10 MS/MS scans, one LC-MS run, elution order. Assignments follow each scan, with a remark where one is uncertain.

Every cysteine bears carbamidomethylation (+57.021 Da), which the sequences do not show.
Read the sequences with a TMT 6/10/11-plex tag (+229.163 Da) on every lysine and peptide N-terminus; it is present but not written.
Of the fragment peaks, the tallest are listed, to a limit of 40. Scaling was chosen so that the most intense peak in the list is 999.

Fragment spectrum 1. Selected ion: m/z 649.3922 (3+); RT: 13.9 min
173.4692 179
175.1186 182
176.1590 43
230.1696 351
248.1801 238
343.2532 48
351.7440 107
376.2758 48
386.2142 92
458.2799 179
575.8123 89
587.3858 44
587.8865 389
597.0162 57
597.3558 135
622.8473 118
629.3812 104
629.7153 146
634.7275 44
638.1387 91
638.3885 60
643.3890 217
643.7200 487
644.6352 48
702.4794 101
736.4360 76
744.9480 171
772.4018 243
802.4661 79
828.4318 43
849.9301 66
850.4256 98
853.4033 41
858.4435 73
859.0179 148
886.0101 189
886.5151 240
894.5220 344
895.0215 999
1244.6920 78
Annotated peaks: no assignments
Peptide call: not identified

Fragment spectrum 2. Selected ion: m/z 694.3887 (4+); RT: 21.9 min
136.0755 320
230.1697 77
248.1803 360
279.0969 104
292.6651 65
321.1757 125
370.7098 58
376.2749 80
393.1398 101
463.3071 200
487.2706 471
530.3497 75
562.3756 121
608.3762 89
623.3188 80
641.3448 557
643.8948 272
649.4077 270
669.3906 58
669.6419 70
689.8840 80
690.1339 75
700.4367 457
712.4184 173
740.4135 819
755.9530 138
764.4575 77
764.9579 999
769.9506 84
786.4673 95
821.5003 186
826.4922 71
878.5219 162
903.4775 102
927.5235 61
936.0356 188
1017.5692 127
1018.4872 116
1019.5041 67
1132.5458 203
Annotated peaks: 376.2749 = y1 | 463.3071 = y2 | 764.9579 = y11++ | 821.5003 = y12++ | 927.5235 = y14++ | 1132.5458 = b8 | 755.9530 = y11-H2O++ | 1018.4872 = b7-NH3 | 689.8840 = parent-NH3++++ | 230.1697 = intact tag | 690.1339 = parent-NH3++++ M+1
Peptide call: M[+15.9949]SQSQLDPLPNDLPFRIISK isolated at M+1
Est. probability: 70%
Not ruled out: -

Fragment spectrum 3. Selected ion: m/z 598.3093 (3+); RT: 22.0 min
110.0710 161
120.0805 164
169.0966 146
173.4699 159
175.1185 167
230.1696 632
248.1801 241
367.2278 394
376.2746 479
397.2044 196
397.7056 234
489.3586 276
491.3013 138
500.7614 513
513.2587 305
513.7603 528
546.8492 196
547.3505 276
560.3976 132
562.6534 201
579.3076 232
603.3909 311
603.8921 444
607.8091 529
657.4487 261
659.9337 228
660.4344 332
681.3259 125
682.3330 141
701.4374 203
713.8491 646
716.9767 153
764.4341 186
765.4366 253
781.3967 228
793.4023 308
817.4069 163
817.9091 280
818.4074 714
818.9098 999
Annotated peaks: no assignments
Peptide call: no peptide assigned

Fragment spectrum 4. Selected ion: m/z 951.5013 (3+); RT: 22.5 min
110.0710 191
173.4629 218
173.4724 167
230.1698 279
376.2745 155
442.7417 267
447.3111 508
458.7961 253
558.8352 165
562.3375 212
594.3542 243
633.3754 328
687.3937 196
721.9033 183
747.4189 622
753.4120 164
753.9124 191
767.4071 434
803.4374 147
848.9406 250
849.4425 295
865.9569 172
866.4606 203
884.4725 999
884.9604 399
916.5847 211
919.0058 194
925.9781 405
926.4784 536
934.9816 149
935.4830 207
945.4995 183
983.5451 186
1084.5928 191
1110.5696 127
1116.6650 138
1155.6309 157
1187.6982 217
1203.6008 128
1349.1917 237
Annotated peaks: 376.2745 = y1 | 447.3111 = y2 | 562.3375 = y3 | 633.3754 = y4 | 747.4189 = y5 | 884.4725 = y6 | 442.7417 = y6++ | 983.5451 = y7 | 1084.5928 = y8 | 1155.6309 = y9 | 916.5847 = b4 | 458.7961 = b4++ | 1116.6650 = b6 | 558.8352 = b6++ | 1187.6982 = b7 | 594.3542 = b7++ | 687.3937 = b8++ | 767.4071 = b9++ | 848.9406 = b10++ | 934.9816 = b12++ | 866.4606 = y6-H2O | 925.9781 = b12-H2O++ | 945.4995 = parent-NH3+++ | 110.0710 = immonium H | 230.1698 = intact tag | 849.4425 = b10++ M+1 | 926.4784 = b12-H2O++ M+1 | 935.4830 = b12++ M+1
Peptide call: TKLDAEAWCYATVHNADAK isolated at M+1
Est. probability: 99%
Not ruled out: -

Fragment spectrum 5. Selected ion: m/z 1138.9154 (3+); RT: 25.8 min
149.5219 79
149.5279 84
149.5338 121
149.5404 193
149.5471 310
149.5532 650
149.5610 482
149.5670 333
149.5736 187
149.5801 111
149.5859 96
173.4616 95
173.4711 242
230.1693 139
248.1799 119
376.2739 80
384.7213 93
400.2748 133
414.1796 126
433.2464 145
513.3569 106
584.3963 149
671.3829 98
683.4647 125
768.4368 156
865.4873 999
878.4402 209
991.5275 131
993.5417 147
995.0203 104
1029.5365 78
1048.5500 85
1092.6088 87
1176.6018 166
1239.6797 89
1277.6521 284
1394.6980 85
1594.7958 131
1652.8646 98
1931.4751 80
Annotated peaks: 671.3829 = y7 | 768.4368 = y8 | 384.7213 = y8++ | 865.4873 = y9 | 433.2464 = y9++ | 993.5417 = y10 | 1092.6088 = y11 | 1239.6797 = y12 | 1652.8646 = y16 | 878.4402 = b7 | 991.5275 = b8 | 1048.5500 = b9 | 1176.6018 = b10 | 1277.6521 = b11 | 414.1796 = internal PMGQ | 230.1693 = intact tag
Peptide call: SSGQTSTIGQTPMGQAPMGQFVQPPPSAGALR isolated at M+1
Est. probability: 90%
Not ruled out: -

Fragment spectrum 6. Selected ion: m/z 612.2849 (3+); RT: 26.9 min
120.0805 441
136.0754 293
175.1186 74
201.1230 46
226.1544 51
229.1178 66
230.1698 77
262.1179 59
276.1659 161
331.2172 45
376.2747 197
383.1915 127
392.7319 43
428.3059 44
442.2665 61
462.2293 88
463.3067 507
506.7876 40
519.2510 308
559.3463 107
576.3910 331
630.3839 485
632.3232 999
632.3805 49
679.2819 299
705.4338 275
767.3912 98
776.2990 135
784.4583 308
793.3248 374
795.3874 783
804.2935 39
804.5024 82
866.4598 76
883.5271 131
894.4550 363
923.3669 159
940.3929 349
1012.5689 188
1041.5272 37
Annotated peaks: 175.1186 = y1 | 276.1659 = y2 | 462.2293 = y4 | 519.2510 = y5 | 679.2819 = y6 | 793.3248 = y7 | 940.3929 = y8 | 331.2172 = b1 | 632.3232 = b3 | 795.3874 = b4 | 894.4550 = b5 | 1041.5272 = b6 | 776.2990 = y7-NH3 | 923.3669 = y8-NH3 | 767.3912 = a4 | 866.4598 = a5 | 262.1179 = internal FN | 120.0805 = immonium F | 136.0754 = immonium Y | 230.1698 = intact tag
Peptide call: TWDYVFNCGGETR isolated at M+1
Est. probability: 99%
Not ruled out: -

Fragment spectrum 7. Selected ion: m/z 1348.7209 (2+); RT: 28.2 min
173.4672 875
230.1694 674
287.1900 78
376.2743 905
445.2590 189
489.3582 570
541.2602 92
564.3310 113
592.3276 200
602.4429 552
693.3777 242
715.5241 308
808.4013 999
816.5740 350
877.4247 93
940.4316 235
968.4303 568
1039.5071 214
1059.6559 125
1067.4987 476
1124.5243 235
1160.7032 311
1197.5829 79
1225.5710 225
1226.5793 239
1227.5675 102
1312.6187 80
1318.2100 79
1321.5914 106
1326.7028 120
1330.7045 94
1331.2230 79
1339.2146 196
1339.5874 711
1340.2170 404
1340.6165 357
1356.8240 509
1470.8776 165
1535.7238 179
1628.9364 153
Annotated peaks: 376.2743 = y1 | 489.3582 = y2 | 602.4429 = y3 | 715.5241 = y4 | 816.5740 = y5 | 1059.6559 = y7 | 1160.7032 = y8 | 1356.8240 = y10 | 1470.8776 = y11 | 1628.9364 = y13 | 287.1900 = b1 | 445.2590 = b3 | 592.3276 = b4 | 693.3777 = b5 | 808.4013 = b6 | 968.4303 = b7 | 1067.4987 = b8 | 1124.5243 = b9 | 1225.5710 = b10 | 1535.7238 = b13 | 1321.5914 = b11-H2O | 564.3310 = a4 | 940.4316 = a7 | 1039.5071 = a8 | 1339.2146 = parent-H2O++ | 541.2602 = internal PVTNE | 230.1694 = intact tag | 1226.5793 = b10 M+1
Peptide call: GGTFTDCVGTNPVTNETIILK isolated at M+1
Est. probability: 99%
Not ruled out: -

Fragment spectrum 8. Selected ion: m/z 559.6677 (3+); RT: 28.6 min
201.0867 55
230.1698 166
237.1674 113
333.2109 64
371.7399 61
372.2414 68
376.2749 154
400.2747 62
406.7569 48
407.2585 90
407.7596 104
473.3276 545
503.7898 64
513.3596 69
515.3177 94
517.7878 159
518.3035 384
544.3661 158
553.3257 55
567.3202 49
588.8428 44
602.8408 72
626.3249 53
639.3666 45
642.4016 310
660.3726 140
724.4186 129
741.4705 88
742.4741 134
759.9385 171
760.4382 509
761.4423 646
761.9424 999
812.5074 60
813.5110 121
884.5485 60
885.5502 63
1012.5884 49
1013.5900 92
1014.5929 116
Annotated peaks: no assignments
Peptide call: none found

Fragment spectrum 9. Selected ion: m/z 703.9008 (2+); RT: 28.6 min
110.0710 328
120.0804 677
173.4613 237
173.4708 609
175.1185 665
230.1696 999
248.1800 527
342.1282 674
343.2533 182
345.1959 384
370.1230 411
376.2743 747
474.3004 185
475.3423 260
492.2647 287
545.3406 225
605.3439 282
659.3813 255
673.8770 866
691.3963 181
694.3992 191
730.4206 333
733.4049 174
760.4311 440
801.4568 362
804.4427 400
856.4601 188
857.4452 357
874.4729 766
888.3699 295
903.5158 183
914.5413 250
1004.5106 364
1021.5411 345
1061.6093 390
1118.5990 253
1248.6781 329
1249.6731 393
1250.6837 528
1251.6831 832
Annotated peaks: 175.1185 = y1 | 730.4206 = y8 | 801.4568 = y9 | 914.5413 = y10 | 1061.6093 = y11 | 345.1959 = b1 | 492.2647 = b2 | 605.3439 = b3 | 733.4049 = b5 | 804.4427 = b6 | 903.5158 = b7 | 1118.5990 = b10 | 694.3992 = parent-H2O++ | 120.0804 = immonium F | 230.1696 = intact tag
Peptide call: DFLAGAVSGALR isolated at M+1
Est. probability: 99%
Not ruled out: -

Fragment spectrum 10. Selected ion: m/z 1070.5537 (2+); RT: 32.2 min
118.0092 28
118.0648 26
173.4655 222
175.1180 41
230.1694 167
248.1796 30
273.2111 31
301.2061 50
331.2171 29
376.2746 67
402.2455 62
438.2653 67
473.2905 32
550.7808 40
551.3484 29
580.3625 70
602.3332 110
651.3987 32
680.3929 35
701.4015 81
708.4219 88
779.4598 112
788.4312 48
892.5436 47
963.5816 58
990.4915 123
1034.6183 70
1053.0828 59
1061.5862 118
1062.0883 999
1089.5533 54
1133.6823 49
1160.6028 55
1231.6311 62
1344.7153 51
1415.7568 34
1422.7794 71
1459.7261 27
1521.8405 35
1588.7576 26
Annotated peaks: 175.1180 = y1 | 402.2455 = y3 | 1459.7261 = y12 | 1588.7576 = y13 | 301.2061 = b1 | 438.2653 = b2 | 551.3484 = b3 | 680.3929 = b4 | 550.7808 = b8++ | 273.2111 = a1 | 230.1694 = intact tag
Peptide call: AHLESFGELVYFDINR isolated at M+1
Est. probability: 90%
Not ruled out: -

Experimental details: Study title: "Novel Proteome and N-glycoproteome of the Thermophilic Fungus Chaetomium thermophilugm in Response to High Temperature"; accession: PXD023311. The sample is from Thermochaetoides thermophila. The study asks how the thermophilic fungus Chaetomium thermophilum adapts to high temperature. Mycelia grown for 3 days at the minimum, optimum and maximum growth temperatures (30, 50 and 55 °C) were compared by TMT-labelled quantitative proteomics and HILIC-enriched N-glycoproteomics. Recorded for this sample: strain: CGMCC 3.17990; material: mycelium; medium: CCM medium; time: 3 days growth; temperature: 30, 50 and 55 °C mixed in one TMT set; fraction: 5. The proteins had been digested by trypsin. Fragmentation by HCD; spectra measured on Q Exactive Plus.